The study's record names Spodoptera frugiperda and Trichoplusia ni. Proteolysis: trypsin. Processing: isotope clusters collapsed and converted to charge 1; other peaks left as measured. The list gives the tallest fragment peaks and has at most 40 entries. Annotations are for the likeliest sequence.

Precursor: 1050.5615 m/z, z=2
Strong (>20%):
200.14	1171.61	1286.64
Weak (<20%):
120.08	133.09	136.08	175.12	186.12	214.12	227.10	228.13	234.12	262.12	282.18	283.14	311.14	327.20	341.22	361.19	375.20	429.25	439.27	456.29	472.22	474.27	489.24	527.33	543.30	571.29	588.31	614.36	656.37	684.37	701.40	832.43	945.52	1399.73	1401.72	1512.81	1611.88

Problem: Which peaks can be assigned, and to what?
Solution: 175.12 (y1) | 456.29 (y4) | 527.33 (y5) | 614.36 (y6) | 832.43 (y8) | 945.52 (y9) | 1171.61 (y11) | 1286.64 (y12) | 1399.73 (y13) | 1512.81 (y14) | 1611.88 (y15) | 228.13 (b2) | 375.20 (b3) | 489.24 (b4) | 588.31 (b5) | 701.40 (b6) | 439.27 (y4-NH3) | 472.22 (b4-NH3) | 571.29 (b5-NH3) | 684.37 (b6-NH3) | 200.14 (a2) | 186.12 (int. NV-CO) | 214.12 (int. NV) | 227.10 (int. PE) | 234.12 (int. FN-CO) | 262.12 (int. FN) | 282.18 (int. API) | 327.20 (int. NVL) | 361.19 (int. FNV) | 474.27 (int. IFNV) | 120.08 (immonium F)

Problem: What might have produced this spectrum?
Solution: NIFNVLLDPEISMSAPIAR
Est. probability: 99%

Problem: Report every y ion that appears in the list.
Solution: y1, y4, y5, y6, y8, y9, y11, y12, y13, y14 and y15.